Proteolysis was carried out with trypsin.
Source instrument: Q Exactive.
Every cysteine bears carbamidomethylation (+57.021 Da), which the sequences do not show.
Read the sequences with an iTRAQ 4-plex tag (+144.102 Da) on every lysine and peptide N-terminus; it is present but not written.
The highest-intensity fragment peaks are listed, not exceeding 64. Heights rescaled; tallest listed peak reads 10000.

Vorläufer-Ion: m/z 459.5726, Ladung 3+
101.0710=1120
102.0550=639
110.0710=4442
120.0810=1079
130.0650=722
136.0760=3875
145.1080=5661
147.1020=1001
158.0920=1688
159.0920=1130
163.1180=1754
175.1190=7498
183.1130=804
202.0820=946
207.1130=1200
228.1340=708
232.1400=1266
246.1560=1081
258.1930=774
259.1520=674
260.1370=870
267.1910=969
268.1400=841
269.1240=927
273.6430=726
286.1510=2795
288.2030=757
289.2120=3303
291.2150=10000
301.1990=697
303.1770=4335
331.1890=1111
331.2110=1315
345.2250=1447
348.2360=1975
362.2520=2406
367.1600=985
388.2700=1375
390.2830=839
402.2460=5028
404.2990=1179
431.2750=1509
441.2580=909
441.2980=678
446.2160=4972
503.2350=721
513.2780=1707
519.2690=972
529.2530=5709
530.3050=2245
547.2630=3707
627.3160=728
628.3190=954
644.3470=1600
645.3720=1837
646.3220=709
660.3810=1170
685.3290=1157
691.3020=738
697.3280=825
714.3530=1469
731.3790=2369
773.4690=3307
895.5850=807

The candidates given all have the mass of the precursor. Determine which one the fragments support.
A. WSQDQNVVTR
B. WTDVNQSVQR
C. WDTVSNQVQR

C. Compare the matched b and y ions: 2 for A, 7 for B and 9 for C.

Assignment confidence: 99%
Peak labels:
| m/z | ion |
|---|---|
| 175.1190 | y1 |
| 303.1770 | y2 |
| 402.2460 | y3 |
| 530.3050 | y4 |
| 644.3470 | y5 |
| 731.3790 | y6 |
| 331.1890 | b1 |
| 446.2160 | b2 |
| 547.2630 | b3 |
| 158.0920 | y1-NH3 |
| 286.1510 | y2-NH3 |
| 513.2780 | y4-NH3 |
| 627.3160 | y5-NH3 |
| 714.3530 | y6-NH3 |
| 529.2530 | b3-H2O |
| 628.3190 | b4-H2O |
| 519.2690 | a3 |
| 202.0820 | internal SN |
| 228.1340 | internal QV |
| 101.0710 | imm. Q |
| 159.0920 | imm. W |
| 145.1080 | cleaved tag |